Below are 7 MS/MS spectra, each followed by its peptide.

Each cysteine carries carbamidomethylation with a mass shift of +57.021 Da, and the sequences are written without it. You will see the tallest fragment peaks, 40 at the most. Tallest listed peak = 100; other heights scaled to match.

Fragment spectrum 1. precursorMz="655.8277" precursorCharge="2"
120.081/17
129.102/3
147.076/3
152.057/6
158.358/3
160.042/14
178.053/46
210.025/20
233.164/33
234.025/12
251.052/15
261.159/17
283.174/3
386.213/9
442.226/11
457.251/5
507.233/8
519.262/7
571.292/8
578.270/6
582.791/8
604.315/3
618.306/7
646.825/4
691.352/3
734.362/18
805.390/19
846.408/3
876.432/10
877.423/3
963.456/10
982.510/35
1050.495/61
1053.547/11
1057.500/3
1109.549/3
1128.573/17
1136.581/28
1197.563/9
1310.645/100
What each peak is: p 1310.65 | y11 1050.50 | a2 233.16 | y8 805.39 | y7 734.36 | b2 261.16 | imm. F 120.08 | y9 876.43 | y10 963.46 | y4 386.21 | y12 1197.56 | y6 571.29 | y5 457.25 | p-H2O++ 646.83
What it could be:
- IFSSAAYNAGPGR (prob. 0.99)
Calculated monoisotopic mass: 1309.6415 Da
Order not fixed by the main ion series: G10-R13

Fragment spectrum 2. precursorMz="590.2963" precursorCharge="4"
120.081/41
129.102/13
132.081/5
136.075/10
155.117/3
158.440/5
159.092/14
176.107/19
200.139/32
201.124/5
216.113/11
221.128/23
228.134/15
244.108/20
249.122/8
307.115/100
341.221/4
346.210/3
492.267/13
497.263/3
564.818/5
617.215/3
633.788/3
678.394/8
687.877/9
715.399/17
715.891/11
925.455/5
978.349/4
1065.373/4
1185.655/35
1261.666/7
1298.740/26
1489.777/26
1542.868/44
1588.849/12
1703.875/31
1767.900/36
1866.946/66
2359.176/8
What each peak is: y18 1866.95 | imm. F 120.08 | y17 1703.88 | y15 1489.78 | a2 221.13 | imm. W 159.09 | y1-H2O 129.10 | y16 1588.85 | imm. Y 136.08 | y14++ 687.88 | b2 249.12 | y13 1261.67 | y18-NH3++ 925.46 | y4 346.21 | y15+++ 497.26
What it could be:
- FTGWYDVDLSEKGVSEAKAAGK (prob. 0.90)
Calculated monoisotopic mass: 2357.1539 Da
Order not fixed by the main ion series: F1-T2, G3-W4, S10-K18, A19-K22

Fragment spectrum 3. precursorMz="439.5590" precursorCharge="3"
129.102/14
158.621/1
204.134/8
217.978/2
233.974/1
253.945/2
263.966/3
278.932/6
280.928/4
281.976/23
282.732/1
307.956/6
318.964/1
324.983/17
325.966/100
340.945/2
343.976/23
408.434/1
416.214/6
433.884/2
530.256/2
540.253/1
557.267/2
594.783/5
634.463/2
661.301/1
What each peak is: y1-H2O 129.10 | y2 204.13 | y4 416.21 | y11++ 594.78 | p-NH3+++ 433.88 | b10++ 557.27 | y5 530.26 | y6 661.30
What it could be:
- KGDLKNMNPDGK (prob. 0.90)
Calculated monoisotopic mass: 1315.6554 Da
Order not fixed by the main ion series: G2-N6, P9-D10, G11-K12

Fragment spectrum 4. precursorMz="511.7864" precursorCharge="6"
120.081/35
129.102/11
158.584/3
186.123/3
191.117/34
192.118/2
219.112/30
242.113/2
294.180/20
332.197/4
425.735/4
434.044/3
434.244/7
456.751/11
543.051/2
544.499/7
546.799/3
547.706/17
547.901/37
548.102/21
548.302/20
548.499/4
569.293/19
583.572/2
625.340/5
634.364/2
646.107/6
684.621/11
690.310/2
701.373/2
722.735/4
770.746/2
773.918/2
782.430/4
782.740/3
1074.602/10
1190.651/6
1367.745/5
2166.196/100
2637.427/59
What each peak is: y18 2166.20 | y23 2637.43 | imm. F 120.08 | a2 191.12 | b2 219.11 | y2 294.18 | int PGSLVD 569.29 | y1-H2O 129.10 | y20++ 1190.65 | y24++ 1367.75 | y18+++ 722.74 | b3 332.20 | y7++ 425.74 | y9++ 546.80 | int GK 186.12 | int PGS 242.11 | a2 iso1 192.12
What it could be:
- AFLPGSLVDVRPVRDTLHLEGKELEFK (prob. 0.90)
Calculated monoisotopic mass: 3064.6710 Da
Order not fixed by the main ion series: A1-F2, G5-L7, V8-D9, V10-H18, L19-E20, G21-E25, F26-K27

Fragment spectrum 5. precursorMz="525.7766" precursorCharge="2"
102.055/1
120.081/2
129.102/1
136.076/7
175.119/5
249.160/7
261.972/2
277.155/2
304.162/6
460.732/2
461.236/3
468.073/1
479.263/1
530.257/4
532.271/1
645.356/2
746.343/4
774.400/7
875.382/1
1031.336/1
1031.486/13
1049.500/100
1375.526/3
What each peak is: a2 249.16 | y7 774.40 | imm. Y 136.08 | y4 461.24 | b2 277.16 | y6 645.36 | y1-H2O 129.10 | y5 532.27 | imm. E 102.06
What it could be:
- YLELAAQDK (prob. 0.99)
Calculated monoisotopic mass: 1049.5393 Da
Order not fixed by the main ion series: Y1-L2, A6-K9

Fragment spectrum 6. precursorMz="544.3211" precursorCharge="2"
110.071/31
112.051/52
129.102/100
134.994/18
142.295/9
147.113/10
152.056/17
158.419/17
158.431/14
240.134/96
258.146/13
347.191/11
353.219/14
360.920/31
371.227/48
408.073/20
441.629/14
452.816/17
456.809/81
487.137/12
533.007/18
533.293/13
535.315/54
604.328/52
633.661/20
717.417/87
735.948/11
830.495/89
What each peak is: y1-H2O 129.10 | b2-H2O 240.13 | y8 830.50 | y7 717.42 | p-H2O++ 535.32 | y6 604.33 | b3 371.23 | b3-H2O 353.22 | y5 533.29 | b2 258.15 | y3 347.19 | y1 147.11
What it could be:
- EKIIASVAEK (prob. 0.99)
Calculated monoisotopic mass: 1086.6285 Da
Order not fixed by the main ion series: E1-K2, S6-V7, A8-E9

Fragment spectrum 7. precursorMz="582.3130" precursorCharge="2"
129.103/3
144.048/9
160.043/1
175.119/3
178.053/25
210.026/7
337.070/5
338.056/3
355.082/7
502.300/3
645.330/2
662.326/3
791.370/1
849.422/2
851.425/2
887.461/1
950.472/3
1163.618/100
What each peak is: p 1163.62 | b6 662.33 | y1 175.12 | y4 502.30 | a2 129.10 | y7 851.43 | b7 791.37
What it could be:
- GVRYADEVVR (prob. 0.90)
Calculated monoisotopic mass: 1162.6095 Da
Order not fixed by the main ion series: G1-R3, Y4-D6

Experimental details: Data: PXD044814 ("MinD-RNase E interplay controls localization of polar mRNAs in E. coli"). The biological material was derived from Escherichia coli. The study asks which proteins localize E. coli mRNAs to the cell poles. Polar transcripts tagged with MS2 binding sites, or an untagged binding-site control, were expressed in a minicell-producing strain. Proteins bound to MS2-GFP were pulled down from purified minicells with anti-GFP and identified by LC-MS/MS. Digestion enzyme: trypsin. Measured on Q Exactive Plus. Note that fragments of known charge are reported as if singly charged.